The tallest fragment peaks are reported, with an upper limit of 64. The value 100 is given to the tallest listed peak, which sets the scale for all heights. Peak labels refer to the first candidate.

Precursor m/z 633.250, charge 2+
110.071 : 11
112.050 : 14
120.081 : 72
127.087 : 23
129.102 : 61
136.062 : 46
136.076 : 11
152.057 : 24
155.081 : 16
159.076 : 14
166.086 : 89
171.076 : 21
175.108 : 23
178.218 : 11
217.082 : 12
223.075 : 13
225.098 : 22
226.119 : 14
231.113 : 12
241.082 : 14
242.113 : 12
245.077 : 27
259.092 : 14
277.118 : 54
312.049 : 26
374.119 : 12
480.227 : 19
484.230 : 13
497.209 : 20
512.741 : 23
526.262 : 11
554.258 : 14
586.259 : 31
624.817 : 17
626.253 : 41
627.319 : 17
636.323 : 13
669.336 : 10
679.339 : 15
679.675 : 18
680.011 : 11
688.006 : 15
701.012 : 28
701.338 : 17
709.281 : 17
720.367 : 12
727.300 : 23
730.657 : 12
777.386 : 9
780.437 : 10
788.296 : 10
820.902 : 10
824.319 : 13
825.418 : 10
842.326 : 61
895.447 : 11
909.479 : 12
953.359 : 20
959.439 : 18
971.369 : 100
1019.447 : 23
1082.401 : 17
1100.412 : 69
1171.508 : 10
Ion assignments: imm H (110.071); imm F (120.081); y(1) (166.086); internal TD (217.082); b(2) (225.098); internal EE-H2O (241.082); internal DE (245.077); internal EE (259.092); y(2)-H2O (277.118); internal DEE (374.119); b(5) (497.209); b(6) (626.253); b(7) (727.300); b(8)-H2O (824.319); b(8) (842.326); b(9)-H2O (953.359); b(9) (971.369); b(10)-H2O (1082.401); b(10) (1100.412)
Peptide call: SHGSQETDEEF 99%
Formula: C51H72N14O24 | Calculated mass: 1264.4844 Da | Matched intensity: 47% | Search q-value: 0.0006 | Observed mass: 1264.485 Da | Residues whose order the peaks leave open: S1-H2, G3-Q5

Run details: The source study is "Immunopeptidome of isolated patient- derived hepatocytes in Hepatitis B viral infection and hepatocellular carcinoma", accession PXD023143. Derived from Homo sapiens. Recorded for this sample: extract: HLA-I bound peptides (immunoprecipitation). No protease was added before measurement. Acquisition: HCD on Orbitrap Fusion Lumos.